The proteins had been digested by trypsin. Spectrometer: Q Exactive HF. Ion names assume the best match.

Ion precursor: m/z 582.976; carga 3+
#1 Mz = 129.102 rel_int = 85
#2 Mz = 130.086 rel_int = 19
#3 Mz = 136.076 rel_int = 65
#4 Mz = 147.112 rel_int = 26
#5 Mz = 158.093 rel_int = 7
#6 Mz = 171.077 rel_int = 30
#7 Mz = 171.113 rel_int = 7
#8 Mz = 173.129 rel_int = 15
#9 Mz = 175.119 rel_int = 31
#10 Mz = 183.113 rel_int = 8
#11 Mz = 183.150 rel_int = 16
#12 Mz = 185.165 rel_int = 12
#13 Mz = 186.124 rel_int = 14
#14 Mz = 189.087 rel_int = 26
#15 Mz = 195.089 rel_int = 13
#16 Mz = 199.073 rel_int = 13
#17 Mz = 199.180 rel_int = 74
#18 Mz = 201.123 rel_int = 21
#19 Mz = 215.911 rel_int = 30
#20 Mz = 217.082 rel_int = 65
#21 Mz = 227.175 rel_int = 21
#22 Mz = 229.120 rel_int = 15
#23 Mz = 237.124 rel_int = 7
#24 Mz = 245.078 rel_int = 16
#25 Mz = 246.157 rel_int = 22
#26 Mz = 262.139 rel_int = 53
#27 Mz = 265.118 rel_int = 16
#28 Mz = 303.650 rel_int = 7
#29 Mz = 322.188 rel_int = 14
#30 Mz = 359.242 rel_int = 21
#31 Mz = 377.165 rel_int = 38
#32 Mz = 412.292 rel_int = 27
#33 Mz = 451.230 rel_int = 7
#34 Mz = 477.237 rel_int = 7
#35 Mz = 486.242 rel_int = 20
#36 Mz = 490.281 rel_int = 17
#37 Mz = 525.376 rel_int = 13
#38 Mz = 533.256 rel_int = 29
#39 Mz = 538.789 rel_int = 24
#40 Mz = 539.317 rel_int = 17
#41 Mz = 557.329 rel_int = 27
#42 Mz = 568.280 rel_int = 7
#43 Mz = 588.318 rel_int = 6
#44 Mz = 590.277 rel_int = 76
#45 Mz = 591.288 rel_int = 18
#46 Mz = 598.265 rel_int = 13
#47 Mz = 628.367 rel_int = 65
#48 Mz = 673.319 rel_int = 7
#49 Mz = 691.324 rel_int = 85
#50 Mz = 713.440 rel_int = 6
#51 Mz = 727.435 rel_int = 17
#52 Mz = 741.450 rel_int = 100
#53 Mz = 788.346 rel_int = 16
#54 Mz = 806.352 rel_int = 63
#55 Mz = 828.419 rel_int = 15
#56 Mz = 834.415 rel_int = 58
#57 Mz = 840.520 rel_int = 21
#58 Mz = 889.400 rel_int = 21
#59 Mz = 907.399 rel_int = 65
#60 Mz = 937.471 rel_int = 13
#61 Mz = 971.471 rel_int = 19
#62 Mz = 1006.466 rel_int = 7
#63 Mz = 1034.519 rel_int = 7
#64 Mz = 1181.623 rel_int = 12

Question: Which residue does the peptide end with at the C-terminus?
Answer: K, lysine.

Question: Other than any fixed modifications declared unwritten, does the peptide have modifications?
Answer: None to report.

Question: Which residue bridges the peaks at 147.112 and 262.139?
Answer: gap=115.027; residue=aspartate (D); residue mass=115.027

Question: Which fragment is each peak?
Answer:
129.102,y1-18
130.086,y1-17
147.112,y1
171.113,int VA
173.129,int VT-28
183.113,int VT-18
189.087,y3(2+)
199.073,b2-18
201.123,int VT
217.082,b2
229.120,int DL
262.139,y2
377.165,y3
412.292,int LKVA
533.256,y5
539.317,b5-18
557.329,b5
590.277,y6
628.367,b6
673.319,y7-18
691.324,y7
741.450,b7
788.346,y8-18
806.352,y8
840.520,b8
907.399,y9
1006.466,y10

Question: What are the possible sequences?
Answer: {"TDLKVAIVTDTGGVDDK": "99%"}